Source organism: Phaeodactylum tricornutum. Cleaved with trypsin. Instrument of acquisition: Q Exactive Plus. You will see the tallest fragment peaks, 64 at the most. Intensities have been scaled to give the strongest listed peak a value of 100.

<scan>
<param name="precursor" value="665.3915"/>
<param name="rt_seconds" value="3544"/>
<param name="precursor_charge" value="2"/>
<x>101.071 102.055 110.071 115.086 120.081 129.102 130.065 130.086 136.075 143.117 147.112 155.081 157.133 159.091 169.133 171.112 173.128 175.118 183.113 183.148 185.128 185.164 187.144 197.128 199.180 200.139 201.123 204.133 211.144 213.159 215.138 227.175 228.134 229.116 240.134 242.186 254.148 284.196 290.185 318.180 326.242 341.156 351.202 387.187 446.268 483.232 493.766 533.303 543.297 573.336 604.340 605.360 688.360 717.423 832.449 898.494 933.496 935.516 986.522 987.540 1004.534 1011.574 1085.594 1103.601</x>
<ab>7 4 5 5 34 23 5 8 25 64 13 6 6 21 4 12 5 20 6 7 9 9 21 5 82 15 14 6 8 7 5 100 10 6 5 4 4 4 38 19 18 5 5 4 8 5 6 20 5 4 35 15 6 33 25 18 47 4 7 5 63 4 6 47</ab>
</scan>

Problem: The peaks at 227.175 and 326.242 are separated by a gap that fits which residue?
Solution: The gap equals 99.067 and corresponds to valine (V), which has a residue mass of 99.068.

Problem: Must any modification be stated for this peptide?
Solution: None to report.

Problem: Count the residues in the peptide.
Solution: A total of 13 residues.

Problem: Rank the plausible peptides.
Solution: LLVATDLASSLAR
ID confidence: 99%

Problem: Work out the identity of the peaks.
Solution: 227.175 [b2], 199.180 [a2], 143.117 [int VA-CO], 1004.534 [y10], 933.496 [y9], 1103.601 [y11], 604.340 [y6], 717.423 [y7], 832.449 [y8], 175.118 [y1], 533.303 [y5], 326.242 [b3], 201.123 [int SL], 171.112 [int VA], 185.128 [int LA], 185.164 [int LV-CO], 446.268 [y4], 986.522 [y10-H2O], 213.159 [int LV], 157.133 [int LA-CO], 1085.594 [y11-H2O], 229.116 [int DL], 493.766 [y10-H2O++], 183.113 [int SL-H2O], 543.297 [y11-H2O++], 173.128 [int SL-CO], 387.187 [int VATD], 284.196 [int LVA]